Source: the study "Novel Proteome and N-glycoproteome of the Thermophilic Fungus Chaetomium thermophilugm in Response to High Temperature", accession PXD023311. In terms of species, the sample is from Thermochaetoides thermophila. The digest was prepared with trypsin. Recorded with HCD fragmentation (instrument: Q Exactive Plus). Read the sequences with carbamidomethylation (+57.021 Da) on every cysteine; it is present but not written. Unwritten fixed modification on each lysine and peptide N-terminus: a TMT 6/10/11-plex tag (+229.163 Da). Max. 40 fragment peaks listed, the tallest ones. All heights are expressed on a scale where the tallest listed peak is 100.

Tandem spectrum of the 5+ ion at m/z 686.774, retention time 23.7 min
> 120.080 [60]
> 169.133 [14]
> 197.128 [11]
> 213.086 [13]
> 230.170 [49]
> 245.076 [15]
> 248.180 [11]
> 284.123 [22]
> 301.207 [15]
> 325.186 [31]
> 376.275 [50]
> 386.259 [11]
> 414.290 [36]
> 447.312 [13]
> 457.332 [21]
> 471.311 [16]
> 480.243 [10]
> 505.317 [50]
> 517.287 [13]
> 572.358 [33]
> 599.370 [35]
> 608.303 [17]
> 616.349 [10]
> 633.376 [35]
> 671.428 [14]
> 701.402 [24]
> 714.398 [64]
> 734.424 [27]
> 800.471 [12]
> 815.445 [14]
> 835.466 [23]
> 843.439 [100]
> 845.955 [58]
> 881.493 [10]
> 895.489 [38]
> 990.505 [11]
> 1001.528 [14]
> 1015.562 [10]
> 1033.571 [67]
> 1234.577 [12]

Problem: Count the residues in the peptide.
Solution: 25 residues long.

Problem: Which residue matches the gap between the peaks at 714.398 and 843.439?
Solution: gap=129.041; residue=glutamate (E); residue mass=129.043

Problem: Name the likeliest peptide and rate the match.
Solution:
#1 AIGQDEFEDVKVPDAPVQPTTTQEK	very high, 99%

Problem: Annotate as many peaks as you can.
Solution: b6 (843.44); y7 (1033.57); b5 (714.40); immonium F (120.08); b11++ (845.96); y2 (505.32); y1 (376.28); cleaved tag (230.17); b12++ (895.49); b2 (414.29); b4 (599.37); y3 (633.38); internal DVK (572.36); internal PVQ (325.19); y4 (734.42); internal EDVK (701.40); y5 (835.47); internal PDA (284.12); internal VK (457.33); internal PDAPVQ (608.30); b3 (471.31); internal DE (245.08); b1 (301.21); b14++ (1001.53); internal DVKV (671.43); a6 (815.45); internal VP-CO (169.13); y7++ (517.29); internal PD (213.09); b9 (1234.58); b7 (990.51); internal VP (197.13); y7-H2O (1015.56); y3-NH3 (616.35); internal PDAPV (480.24)

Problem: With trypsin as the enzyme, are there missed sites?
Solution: Number missed: 1, directly after K11.